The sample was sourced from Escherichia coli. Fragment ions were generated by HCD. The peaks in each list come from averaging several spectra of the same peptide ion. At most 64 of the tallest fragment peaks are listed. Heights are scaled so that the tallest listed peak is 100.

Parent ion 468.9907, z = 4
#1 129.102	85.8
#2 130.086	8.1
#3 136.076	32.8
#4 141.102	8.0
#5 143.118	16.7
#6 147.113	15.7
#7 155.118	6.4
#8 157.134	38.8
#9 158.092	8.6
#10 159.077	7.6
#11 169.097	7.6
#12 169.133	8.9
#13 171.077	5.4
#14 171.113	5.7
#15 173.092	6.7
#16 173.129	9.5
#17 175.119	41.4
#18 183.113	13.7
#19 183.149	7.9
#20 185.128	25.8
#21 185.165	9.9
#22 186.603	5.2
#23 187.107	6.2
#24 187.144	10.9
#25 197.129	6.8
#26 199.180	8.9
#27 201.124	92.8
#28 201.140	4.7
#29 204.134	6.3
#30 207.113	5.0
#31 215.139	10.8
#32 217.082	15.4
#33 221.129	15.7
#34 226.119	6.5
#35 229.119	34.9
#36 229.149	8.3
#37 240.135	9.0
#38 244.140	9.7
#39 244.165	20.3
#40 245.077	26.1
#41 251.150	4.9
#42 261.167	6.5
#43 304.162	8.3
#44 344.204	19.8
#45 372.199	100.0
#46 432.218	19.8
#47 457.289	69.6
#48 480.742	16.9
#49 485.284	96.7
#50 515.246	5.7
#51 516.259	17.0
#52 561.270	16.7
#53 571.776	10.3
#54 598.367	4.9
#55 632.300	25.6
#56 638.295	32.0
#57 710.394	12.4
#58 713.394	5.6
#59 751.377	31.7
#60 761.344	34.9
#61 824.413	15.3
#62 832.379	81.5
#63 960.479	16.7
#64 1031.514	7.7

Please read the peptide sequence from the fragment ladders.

Precursor m/z 468.9907 at 4+ works out to 1871.934 Da neutral mass.

y-ion series, C-terminus onward, starting at 19.018 (water plus a proton):
y1 175.119: +156.101 = R
y2 304.162: +129.043 = E
y3 432.218: +128.056 = Q
y5 632.300: +200.082 = a gap that may be A + E (this step gives no order)
y6 761.344: +129.044 = E
y7 832.379: +71.035 = A
y8 960.479: +128.100 = K
y9 1031.514: +71.035 = A
From the final y ion to the full peptide (MH+): 841.43 = a gap that this step does not resolve

b series, N-terminal end first, starting from the mass of a proton (1.007):
b2 244.140: +243.133 = a gap that may be D + K, or R + S (this step gives no order)
b3 372.199: +128.059 = Q
b4 485.284: +113.085 = L/I
b5 598.367: +113.083 = L/I
b6 713.394: +115.027 = D

From b 713.394, y 1031.514 and the neutral mass: 129.04 = E

So far the sequence reads [gap 243.133]QLLDEAKAE[gap 200.082]QER, with masses in place of the unread parts. L is written for L/I.

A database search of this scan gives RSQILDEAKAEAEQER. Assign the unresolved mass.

RS weighs 243.133, for the gap of 243.133.
AE weighs 200.080, for the gap of 200.082.
Whole peptide: calculated 1871.934 Da, measured 1871.934.

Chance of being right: 0.99
Fragment ions:
y1-NH3+: 158.092
y1+: 175.119
b3++: 186.603
int(LD-CO): 201.124
int(DE-CO): 217.082
int(LD): 229.119
b2+: 244.140
int(DE): 245.077
y2+: 304.162
a3+: 344.204
b3+: 372.199
y3+: 432.218
a4+: 457.289
y8++: 480.742
b4+: 485.284
y9++: 516.259
y10-H2O++: 571.776
b5+: 598.367
y5+: 632.300
y11++: 638.295
b6+: 713.394
y13++: 751.377
y6+: 761.344
y7+: 832.379
y8+: 960.479
y9+: 1031.514